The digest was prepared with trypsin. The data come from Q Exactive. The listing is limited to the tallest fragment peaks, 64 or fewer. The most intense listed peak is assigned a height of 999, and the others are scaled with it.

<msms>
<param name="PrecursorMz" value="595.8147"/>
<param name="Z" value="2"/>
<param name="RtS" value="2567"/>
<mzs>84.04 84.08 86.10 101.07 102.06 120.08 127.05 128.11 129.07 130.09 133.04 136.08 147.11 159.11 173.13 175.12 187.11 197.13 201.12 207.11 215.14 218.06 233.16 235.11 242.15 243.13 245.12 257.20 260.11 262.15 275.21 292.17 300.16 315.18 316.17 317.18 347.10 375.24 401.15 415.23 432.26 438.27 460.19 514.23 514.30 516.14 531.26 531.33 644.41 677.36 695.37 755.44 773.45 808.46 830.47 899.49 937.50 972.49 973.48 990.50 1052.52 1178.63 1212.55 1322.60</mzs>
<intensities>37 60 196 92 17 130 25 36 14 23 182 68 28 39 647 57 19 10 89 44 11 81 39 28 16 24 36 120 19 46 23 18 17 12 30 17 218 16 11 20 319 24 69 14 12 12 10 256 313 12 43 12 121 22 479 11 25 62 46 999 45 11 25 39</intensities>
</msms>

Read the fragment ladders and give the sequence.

The 2+ precursor ion, m/z 595.8147, has neutral mass 1189.615 Da.

For the y series, read from the C-terminus and start from water plus a proton (19.018):
y1 175.12: +156.10 = R
y2 262.15: +87.03 = S
y3 375.24: +113.09 = L/I
y4 432.26: +57.02 = G
y5 531.33: +99.07 = V
y6 644.41: +113.08 = L/I
y7 773.45: +129.04 = E
y8 830.47: +57.02 = G
y9 990.50: +160.03 = C(+57.02)
The whole peptide (MH+) lies 200.12 above the last y ion, matching a gap, perhaps L/I + S, or T + V

Reading, N- to C-terminus: <200.12>C(cam)GELVGLSR (unresolved stretches are given as masses). Mass does not tell L from I, so L stands for either.

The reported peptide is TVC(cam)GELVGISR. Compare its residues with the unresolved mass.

TV weighs 200.116, for the gap of 200.12.
Total: 1189.613 Da calculated, 1189.615 Da from the precursor.

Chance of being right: 99%
Ion assignments:
immonium E-H2O 84.04
immonium L/I 86.10
immonium E 102.06
immonium C(cam) 133.04
a2 173.13
y1 175.12
b2 201.12
internal EL-CO 215.14
internal C(cam)G 218.06
internal EL 243.13
y2-NH3 245.12
internal VC(cam) 260.11
y2 262.15
internal GEL 300.16
internal C(cam)GE 347.10
y3 375.24
y4-NH3 415.23
y4 432.26
internal C(cam)GEL 460.19
y5-NH3 514.30
y5 531.33
y6 644.41
y7-H2O 755.44
y7 773.45
y8 830.47
y9-H2O 972.49
y9-NH3 973.48
y9 990.50
Probably mixed in: VSFIQC(cam)NEIEQYKK/3 at m/z 595.97, with y1 147.11, b2 187.11, y2 275.21, y3 438.27, y5 695.37, y6 808.46, y7 937.50